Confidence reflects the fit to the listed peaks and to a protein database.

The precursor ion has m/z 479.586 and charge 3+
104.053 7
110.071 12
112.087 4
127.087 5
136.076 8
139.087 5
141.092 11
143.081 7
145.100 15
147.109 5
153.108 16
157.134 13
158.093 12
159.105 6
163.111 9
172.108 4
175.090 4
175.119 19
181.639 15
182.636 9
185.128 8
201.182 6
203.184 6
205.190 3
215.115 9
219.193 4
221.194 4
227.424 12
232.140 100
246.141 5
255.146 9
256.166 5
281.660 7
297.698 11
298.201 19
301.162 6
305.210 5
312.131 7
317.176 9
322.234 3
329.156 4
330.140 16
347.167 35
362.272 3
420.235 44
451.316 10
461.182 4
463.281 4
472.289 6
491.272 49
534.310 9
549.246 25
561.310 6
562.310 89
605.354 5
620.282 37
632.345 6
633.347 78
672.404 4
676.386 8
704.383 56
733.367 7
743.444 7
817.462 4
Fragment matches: y2 = 232.140, b3 = 562.310, b4 = 633.347, b5 = 704.383, b2 = 491.272, b1 = 420.235, y6 = 620.282, y3 = 347.167, y5 = 549.246, y1 = 175.119, y3-NH3 = 330.140, internal-AL-CO = 157.134, y1-NH3 = 158.093, a3 = 534.310, y2-NH3 = 215.115, internal-AL = 185.128, a5 = 676.386, internal-AA = 143.081, imm. M = 104.053, y7 = 733.367, internal-AAL = 256.166, a4 = 605.354, intact tag = 305.210, imm. R-NH3 = 112.087, y4-NH3 = 461.182, b6 = 817.462, a2 = 463.281, y3-H2O = 329.156
Rank 1: [iTRAQ8plex]-DAAAALAAMN[Deamidated]GR [very high, 99%]
Modified residues: an iTRAQ 8-plex tag on the N-terminus and deamidation on N10 | Molecular formula: C52[13C]7H101N18[15N]O20S | Monoisotopic mass: 1435.7396 Da | Explained intensity: 71% | Bonds covered: 10 of 11 | Organism: Capra hircus

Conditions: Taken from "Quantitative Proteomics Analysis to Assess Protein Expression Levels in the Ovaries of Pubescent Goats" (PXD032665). Sample species: Capra hircus. Sample details: strain: Anhui white goat; material: ovary; itraq mix: prepubertal and pubertal ovaries. The protease here was trypsin. Analysis was carried out on Q Exactive HF.